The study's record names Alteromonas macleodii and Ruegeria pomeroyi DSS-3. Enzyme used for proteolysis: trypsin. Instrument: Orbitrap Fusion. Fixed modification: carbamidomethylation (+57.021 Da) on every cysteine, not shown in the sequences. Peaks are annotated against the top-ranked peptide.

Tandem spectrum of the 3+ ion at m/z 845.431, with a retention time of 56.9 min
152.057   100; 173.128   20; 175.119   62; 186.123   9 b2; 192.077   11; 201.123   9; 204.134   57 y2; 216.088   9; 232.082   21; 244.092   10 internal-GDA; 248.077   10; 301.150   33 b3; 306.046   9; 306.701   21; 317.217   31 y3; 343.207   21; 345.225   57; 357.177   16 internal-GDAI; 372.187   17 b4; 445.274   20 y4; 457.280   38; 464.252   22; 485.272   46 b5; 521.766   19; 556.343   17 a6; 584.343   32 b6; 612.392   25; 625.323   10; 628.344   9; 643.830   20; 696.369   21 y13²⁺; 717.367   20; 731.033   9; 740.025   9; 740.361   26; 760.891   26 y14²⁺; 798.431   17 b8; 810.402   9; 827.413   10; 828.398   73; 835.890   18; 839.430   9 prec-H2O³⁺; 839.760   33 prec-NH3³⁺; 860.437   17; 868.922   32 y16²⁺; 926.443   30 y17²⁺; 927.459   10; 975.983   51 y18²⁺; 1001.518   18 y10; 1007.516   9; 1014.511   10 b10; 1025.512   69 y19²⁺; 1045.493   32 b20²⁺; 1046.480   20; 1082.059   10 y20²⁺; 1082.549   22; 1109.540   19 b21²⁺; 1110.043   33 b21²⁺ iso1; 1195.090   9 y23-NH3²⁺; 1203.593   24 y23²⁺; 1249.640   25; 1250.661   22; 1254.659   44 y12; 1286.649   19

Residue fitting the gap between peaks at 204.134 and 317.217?
With a residue mass of 113.084, leucine or isoleucine (L/I) matches the gap of 113.083.

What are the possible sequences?
- KGDAIVVDTDEHPRPGTTAEQLGK	confident, 99%

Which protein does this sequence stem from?
Beta-ketoadipyl-CoA thiolase (SPO0758, Q5LVE4, Ruegeria pomeroyi), residues 213 to 236.

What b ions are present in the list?
b2, b3, b4, b5, b6, b8, b10, b20 and b21.